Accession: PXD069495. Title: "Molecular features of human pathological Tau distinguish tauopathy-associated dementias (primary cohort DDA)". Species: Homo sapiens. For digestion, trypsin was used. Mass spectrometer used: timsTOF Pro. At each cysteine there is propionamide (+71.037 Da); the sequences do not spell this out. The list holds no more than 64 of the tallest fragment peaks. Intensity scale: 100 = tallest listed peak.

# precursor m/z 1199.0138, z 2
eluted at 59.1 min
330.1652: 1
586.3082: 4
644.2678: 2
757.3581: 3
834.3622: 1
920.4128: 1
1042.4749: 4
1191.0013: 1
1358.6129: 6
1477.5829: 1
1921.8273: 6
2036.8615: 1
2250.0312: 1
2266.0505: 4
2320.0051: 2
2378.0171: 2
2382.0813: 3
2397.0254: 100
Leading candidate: SCVDPALYCNCDADQPQWR [fairly high]
Precursor mass error: +6.1 ppm
Organism: Homo sapiens
Observed mass: 2396.013 Da
Assignments: y4 = 586.3082 | y11 = 1477.5829 | y15 = 1921.8273 | y16 = 2036.8615 | b6 = 644.2678 | b7 = 757.3581 | b8 = 920.4128